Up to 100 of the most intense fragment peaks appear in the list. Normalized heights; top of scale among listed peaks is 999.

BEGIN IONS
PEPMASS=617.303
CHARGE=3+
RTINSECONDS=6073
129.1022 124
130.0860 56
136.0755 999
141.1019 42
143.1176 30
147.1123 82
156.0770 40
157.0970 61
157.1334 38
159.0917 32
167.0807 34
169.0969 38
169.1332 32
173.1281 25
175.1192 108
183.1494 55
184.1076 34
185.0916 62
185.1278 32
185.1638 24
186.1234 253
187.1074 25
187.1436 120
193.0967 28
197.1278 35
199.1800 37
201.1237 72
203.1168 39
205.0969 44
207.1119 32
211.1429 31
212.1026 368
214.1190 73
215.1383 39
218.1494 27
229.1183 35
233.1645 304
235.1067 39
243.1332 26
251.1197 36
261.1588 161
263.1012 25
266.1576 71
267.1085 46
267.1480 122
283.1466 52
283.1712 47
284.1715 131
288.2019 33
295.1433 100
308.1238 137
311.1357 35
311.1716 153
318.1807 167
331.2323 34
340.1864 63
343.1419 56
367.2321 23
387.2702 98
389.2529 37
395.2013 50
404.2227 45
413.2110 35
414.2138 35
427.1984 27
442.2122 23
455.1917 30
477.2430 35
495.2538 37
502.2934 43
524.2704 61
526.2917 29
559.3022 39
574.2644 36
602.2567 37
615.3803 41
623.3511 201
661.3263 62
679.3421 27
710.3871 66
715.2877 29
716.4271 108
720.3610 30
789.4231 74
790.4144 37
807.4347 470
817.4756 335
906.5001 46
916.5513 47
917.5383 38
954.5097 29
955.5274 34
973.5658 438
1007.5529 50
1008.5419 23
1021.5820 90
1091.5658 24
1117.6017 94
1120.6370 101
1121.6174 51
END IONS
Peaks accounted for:
imm Y: 136.0755
y7: 807.4347
y5: 623.3511
internal-PNV: 311.1716
b3: 308.1238
y2: 284.1715
y1-H2O: 129.1022
y2-NH3: 267.1480
y10: 1117.6017
y1: 147.1123
y7-H2O: 789.4231
y6: 710.3871
internal-PIE: 340.1864
internal-PSPIEH: 661.3263
internal-PSPIE: 524.2704
internal-MPN: 343.1419
y1-NH3: 130.0860
y3-H2O: 395.2013
y8: 906.5001
y7²⁺: 404.2227
y10²⁺: 559.3022
y7-NH3: 790.4144
internal-PNVPS: 495.2538
b5: 602.2567
a5: 574.2644
y3: 413.2110
internal-PIEH: 477.2430
y3²⁺: 207.1119
b4: 455.1917
b6-H2O: 715.2877
y4: 526.2917
a4: 427.1984
internal-MPNV: 442.2122
Assignment: SGYFFMPNVPSPIEHK
Assignment confidence: confident, 99%
Competing matches: -
Modifications: none
Matched intensity: 42%
Bonds covered: 12 of 15
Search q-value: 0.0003
Observed mass: 1848.887 Da

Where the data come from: Sample details: organism: human gut metagenome; material: feces. The protease used was trypsin. The mass spectrometer used for acquisition was Q Exactive HF.